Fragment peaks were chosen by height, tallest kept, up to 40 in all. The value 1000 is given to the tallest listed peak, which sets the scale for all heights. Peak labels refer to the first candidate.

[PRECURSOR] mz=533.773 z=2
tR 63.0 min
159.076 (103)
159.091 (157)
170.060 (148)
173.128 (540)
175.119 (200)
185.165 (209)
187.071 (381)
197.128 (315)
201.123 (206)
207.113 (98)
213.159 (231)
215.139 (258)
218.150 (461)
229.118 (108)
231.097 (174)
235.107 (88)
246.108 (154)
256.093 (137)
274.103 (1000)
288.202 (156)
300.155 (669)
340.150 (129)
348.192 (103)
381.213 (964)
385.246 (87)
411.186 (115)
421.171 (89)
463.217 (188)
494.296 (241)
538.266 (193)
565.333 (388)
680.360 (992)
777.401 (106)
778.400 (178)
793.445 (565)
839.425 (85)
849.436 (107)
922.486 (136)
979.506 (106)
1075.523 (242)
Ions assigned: {"159.076": "int. GE-CO", "187.071": "int. GE", "201.123": "y2-NH3", "207.113": "int. YA-CO", "218.150": "y2", "229.118": "int. ID", "235.107": "int. YA", "246.108": "a3", "256.093": "b3-H2O", "274.103": "b3", "300.155": "int. GEI", "348.192": "int. AIY", "381.213": "y3", "463.217": "int. DAIY", "494.296": "y4", "565.333": "y5", "680.360": "y6", "793.445": "y7", "922.486": "y8", "979.506": "y9"}
Best candidate: SGEIDAIYAK
Assignment confidence: high
Formula: C47H75N11O17
Share of listed intensity explained: 66%
Backbone bonds with an ion: 8 of 9
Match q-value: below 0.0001
Source protein: Glutamate/aspartate ABC transporter, periplasmic substrate-binding protein (gltI, Q5LQ38)
Location: 254-263

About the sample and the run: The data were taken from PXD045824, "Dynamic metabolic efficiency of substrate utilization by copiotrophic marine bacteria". Species listed for the study: Alteromonas macleodii and Ruegeria pomeroyi DSS-3. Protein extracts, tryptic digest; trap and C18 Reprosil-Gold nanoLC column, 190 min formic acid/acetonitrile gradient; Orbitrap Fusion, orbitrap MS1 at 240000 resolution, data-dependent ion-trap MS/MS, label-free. Sample details: strain: DSS-3; material: cells; medium: acetate. Enzyme: trypsin. Instrument: Orbitrap Fusion.